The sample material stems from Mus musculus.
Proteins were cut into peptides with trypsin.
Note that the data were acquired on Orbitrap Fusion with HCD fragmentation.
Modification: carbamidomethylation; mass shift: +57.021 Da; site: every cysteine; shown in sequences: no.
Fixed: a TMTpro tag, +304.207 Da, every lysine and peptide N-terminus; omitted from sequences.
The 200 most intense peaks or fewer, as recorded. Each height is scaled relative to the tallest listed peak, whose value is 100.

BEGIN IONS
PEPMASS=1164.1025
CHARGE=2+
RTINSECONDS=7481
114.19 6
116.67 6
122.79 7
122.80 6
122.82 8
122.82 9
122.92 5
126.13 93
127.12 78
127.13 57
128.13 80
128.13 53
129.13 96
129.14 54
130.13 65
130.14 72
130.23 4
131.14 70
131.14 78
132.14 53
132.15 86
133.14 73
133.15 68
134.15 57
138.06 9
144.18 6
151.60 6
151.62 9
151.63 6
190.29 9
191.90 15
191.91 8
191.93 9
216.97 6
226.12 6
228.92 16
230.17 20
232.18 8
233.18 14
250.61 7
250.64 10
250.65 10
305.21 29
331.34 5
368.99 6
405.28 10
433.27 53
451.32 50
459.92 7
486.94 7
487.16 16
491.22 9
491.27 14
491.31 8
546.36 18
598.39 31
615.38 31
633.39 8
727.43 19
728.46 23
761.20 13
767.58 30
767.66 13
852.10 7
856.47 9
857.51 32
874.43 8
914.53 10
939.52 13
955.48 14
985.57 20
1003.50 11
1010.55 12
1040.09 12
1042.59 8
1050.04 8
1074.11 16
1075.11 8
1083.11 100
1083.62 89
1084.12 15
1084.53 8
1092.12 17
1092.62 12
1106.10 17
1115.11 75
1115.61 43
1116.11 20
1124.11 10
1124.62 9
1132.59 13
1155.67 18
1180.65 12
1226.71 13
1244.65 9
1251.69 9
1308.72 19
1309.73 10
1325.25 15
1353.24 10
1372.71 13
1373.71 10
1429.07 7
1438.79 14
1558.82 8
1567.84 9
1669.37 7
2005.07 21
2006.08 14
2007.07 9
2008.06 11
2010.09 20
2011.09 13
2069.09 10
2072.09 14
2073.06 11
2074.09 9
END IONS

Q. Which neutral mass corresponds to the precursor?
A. In daltons, 2326.190, from (m/z − 1.00728) × 2.

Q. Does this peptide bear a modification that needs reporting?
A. Yes, phosphorylation on S3 and oxidation on M11.

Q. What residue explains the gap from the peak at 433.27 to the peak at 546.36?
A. The gap amounts to 113.09; the matching residue is leucine or isoleucine (L/I) at residue mass 113.08.

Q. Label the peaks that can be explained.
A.
451.32 → y1 +K
598.39 → y2 +F
727.43 → y3 +E
856.47 → y4 +E
1003.50 → y5 +M(ox)
1244.65 → y8 +GLA
1372.71 → y10 +GA
433.27 → b1 +Q
546.36 → b2 +L
955.48 → b5 +S(ph)LE
939.52 → y5-64
1010.55 → y6-64
1180.65 → y8-64
1251.69 → y9-64
1308.72 → y10-64
615.38 → b3-98
728.46 → b4-98
857.51 → b5-98
914.53 → b6-98
985.57 → b7-98
1042.59 → b8-98
1155.67 → b9-98
1226.71 → b10-98
405.28 → a1
1115.11 → prec-98^2
305.21 → intact tag
126.13 → reporter ion
127.12 → reporter ion
127.13 → reporter ion
128.13 → reporter ion
128.13 → reporter ion
129.13 → reporter ion
129.14 → reporter ion
130.13 → reporter ion
130.14 → reporter ion
131.14 → reporter ion
131.14 → reporter ion
132.14 → reporter ion
132.15 → reporter ion
133.14 → reporter ion
133.15 → reporter ion
134.15 → reporter ion
1115.61 → prec-98^2 13C
1116.11 → prec-98^2 13C2
1309.73 → y10-64 13C
1373.71 → y10 13C

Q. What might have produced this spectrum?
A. QLS(ph)LEGAGLAM(ox)EEFK, 99%

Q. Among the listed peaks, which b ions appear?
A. b1, b2 and b5.

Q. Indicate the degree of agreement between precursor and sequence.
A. Calculated m/z 1164.0961 implies an error of +5.5 ppm.